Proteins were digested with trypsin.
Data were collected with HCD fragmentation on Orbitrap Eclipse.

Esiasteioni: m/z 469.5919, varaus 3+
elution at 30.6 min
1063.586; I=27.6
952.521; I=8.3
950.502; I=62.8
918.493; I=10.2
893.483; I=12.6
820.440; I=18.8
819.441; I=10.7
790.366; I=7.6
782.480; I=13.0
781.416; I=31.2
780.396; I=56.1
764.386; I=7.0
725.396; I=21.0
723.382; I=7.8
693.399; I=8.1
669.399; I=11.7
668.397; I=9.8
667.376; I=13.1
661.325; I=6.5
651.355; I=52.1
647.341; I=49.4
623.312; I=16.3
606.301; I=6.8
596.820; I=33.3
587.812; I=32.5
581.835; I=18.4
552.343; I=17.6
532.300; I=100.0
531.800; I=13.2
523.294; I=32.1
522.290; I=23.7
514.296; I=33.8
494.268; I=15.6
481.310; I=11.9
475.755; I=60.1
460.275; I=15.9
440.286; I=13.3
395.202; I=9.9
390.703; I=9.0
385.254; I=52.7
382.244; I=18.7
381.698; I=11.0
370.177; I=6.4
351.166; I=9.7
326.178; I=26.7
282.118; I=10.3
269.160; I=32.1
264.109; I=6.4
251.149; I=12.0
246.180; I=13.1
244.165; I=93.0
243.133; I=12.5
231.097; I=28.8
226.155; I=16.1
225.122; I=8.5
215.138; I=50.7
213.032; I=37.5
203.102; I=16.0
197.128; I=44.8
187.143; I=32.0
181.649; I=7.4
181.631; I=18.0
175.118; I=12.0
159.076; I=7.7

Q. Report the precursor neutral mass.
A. 1405.754 Da. Working: subtract the proton mass 1.00728 from the m/z, then multiply by 3.

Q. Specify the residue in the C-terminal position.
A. Arginine, written R.

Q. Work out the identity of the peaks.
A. y1 at 175.118, y3 at 385.254, y5 at 651.355, y5(2+) at 326.178, y6 at 780.396, y6(2+) at 390.703, y8 at 950.502, y8(2+) at 475.755, y9 at 1063.586, y9(2+) at 532.300, y10(2+) at 596.820, y11(2+) at 647.341, b2 at 215.138, y6-H2O(2+) at 381.698, y9-H2O(2+) at 523.294, y10-H2O(2+) at 587.812, b2-H2O at 197.128, a2 at 187.143, int TE-CO at 203.102, int EL-H2O at 225.122, int TE at 231.097, int EL at 243.133

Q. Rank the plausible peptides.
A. ITELGLEHEPLR
Chance of being right: 99%

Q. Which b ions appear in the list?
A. b2.

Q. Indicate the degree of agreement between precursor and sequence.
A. Using the theoretical m/z of 469.5928, one obtains an error of -1.9 ppm.

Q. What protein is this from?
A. NADPH-dependent alpha-keto amide reductase (YDL124W, Q07551), residues 284 to 295.